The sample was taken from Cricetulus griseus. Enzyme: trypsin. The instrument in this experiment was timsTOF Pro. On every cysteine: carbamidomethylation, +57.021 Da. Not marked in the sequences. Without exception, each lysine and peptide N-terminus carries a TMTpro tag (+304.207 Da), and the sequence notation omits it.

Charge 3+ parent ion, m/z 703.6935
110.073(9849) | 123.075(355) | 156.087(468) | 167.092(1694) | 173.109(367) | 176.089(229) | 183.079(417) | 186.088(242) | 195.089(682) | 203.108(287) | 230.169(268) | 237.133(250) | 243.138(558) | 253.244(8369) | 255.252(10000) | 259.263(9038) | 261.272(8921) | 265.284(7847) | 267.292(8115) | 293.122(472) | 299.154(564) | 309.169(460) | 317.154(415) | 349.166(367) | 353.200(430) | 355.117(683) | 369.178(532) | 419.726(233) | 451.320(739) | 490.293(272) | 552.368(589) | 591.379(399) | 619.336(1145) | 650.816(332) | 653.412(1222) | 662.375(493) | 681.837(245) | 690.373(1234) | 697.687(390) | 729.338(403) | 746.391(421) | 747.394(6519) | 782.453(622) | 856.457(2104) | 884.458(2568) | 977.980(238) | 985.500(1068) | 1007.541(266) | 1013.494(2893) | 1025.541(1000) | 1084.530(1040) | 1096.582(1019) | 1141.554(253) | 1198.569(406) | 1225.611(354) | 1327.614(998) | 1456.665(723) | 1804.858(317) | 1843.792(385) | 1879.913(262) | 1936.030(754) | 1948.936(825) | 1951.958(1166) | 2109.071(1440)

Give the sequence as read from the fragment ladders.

Precursor record: m/z 703.6935 | charge 3+ | neutral mass 2108.059 Da.

Reading the y ions from the C-terminus, with water plus a proton (19.018) as the start:
y1 451.320: +432.302 = K(+304.21)
y2 552.368: +101.048 = T
y3 653.412: +101.044 = T
y4 782.453: +129.041 = E
y? 1025.541: +243.088 = perhaps D + Q, or E + N, or G + W (order unknown)
y? 1096.582: +71.041 = A
y? 1225.611: +129.029 = E
Interval from the last y ion to the full peptide (MH+): 883.45 = unidentified residues

b ions in order from the N-terminus, measured from a proton (1.007):
b2 490.293: +489.286 = perhaps A + N, or G + Q, after taking off the terminal +304.21 (order unknown)
b3 619.336: +129.043 = E
b4 690.373: +71.037 = A
b5 747.394: +57.021 = G
b6 884.458: +137.064 = H
b7 1013.494: +129.036 = E
b8 1084.530: +71.036 = A
b9 1141.554: +57.024 = G
b10 1198.569: +57.015 = G
b11 1327.614: +129.045 = E
b12 1456.665: +129.051 = E
The gap from the last b ion to the whole peptide (MH+, less water) is 634.39, which corresponds to unidentified residues

Result: [489.286]EAGHEAGGEETTK, incomplete where a mass is shown.

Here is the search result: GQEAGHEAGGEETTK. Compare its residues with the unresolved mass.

489.286 Da is [TMTpro]-GQ, whose residues add up to 489.287.
Peptide mass: 2108.063 Da (calculated).

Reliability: 99%
Annotation:
mz,ion
110.073,immonium H
747.394,b5
1013.494,b7
884.458,b6
856.457,a6
2109.071,prec
690.373,b4
653.412,y3
619.336,b3
985.500,a7
1084.530,b8
1096.582,y8
1025.541,y7
1327.614,b11
451.320,y1
1456.665,b12
782.453,y4
552.368,y2
662.375,a4
1198.569,b10
697.687,prec-H2O³⁺
1225.611,y9
490.293,b2
1007.541,y7-H2O
1141.554,b9
681.837,y10²⁺
186.088,internal AGG